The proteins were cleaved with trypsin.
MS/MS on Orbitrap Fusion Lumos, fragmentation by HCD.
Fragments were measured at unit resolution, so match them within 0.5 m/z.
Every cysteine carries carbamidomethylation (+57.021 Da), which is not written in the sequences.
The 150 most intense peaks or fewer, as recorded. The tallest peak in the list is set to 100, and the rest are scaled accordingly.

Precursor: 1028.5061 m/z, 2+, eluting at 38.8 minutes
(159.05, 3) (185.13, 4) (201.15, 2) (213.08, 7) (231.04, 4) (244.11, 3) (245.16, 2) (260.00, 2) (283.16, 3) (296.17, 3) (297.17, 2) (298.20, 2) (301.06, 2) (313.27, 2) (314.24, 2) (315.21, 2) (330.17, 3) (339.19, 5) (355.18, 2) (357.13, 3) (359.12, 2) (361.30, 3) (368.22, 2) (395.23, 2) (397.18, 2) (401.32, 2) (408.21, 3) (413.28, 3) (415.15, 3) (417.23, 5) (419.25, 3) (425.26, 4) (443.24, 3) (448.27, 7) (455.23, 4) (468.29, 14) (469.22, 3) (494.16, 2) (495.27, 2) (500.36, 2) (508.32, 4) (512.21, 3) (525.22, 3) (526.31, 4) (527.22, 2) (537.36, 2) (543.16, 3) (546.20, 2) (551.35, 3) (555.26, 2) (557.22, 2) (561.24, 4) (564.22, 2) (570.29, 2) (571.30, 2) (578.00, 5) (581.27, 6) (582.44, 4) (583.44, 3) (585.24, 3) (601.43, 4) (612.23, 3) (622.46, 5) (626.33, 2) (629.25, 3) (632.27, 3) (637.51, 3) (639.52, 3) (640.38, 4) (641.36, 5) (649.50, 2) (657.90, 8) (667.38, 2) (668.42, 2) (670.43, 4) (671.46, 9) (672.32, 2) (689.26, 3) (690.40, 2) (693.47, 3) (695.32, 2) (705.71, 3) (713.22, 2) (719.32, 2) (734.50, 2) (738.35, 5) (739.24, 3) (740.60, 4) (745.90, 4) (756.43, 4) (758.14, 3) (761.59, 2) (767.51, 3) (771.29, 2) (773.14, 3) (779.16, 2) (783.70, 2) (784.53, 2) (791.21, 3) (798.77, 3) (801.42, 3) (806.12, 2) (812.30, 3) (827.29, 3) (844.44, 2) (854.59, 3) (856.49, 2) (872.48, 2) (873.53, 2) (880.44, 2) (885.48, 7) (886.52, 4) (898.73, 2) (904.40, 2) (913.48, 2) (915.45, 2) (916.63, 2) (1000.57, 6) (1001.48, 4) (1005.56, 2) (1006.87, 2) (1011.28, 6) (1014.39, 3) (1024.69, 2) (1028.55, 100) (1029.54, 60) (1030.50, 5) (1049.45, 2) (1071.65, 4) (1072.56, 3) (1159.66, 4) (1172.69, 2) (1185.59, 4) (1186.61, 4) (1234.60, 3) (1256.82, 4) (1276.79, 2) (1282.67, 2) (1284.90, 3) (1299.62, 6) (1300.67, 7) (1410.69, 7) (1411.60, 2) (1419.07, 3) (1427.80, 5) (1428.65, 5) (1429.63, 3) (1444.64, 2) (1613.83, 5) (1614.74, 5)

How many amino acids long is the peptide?
Residues: 17.

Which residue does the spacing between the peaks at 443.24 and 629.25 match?
Delta = 186.01; match: tryptophan (W) (residue mass 186.08).

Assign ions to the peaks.
361.30  y3 +TLK
508.32  y4 +F
637.51  y5 +E
738.35  y6 +T
885.48  y7 +F
1000.57  y8 +D
1071.65  y9 +A
1185.59  y10 +N
1299.62  y11 +N
1427.80  y12 +Q
1613.83  y13 +W
213.08  b2 +LV
314.24  b3 +T
443.24  b4 +E
629.25  b5 +W
296.17  b3-H2O
425.26  b4-H2O
1300.67  b11-H2O
185.13  a2
601.43  a5
159.05  Imm-W
886.52  y7 isotope
1001.48  y8 isotope
1428.65  y12 isotope
1614.74  y13 isotope

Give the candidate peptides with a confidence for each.
LVTEWQNNADFTEFTLK (confidence 99%)

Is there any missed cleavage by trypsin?
No missed cleavages.

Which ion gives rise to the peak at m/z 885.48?
Assignment for m/z 885.48: y7, i.e. the last 7 residues (FTEFTLK), charge 1+.

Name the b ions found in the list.
b2, b3, b4 and b5.

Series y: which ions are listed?
y3, y4, y5, y6, y7, y8, y9, y10, y11, y12 and y13.